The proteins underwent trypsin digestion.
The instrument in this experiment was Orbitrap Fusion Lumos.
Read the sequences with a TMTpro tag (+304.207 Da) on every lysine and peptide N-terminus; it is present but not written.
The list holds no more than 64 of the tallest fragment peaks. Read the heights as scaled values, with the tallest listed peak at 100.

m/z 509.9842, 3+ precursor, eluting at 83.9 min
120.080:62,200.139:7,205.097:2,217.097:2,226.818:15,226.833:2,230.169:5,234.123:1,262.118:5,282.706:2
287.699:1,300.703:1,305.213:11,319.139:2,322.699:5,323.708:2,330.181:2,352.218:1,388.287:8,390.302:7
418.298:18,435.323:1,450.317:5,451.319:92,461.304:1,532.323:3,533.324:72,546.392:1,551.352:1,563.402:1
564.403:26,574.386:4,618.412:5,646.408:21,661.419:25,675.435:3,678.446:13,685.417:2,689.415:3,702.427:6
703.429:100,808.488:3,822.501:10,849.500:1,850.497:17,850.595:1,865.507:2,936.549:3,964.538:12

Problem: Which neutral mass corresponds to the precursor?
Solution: 1526.931 Da, obtained as 3 × (m/z − 1.00728).

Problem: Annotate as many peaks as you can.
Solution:
120.080,F immonium
205.097,internal GF
234.123,internal FN-CO
262.118,internal FN
282.706,y2++
305.213,tag ion
319.139,internal GFN
390.302,a1
418.298,b1
451.319,y1
533.324,b2
546.392,y2-H2O
564.403,y2
618.412,a3
646.408,b3
661.419,y3-NH3
675.435,a4
678.446,y3
685.417,b4-H2O
703.429,b4
808.488,y4-NH3
822.501,a5
850.497,b5
865.507,y5-NH3
936.549,a6
964.538,b6

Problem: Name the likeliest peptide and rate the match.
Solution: IDLGFNLK (prob. 99%)

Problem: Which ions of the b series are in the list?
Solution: b1, b2, b3, b4, b5 and b6.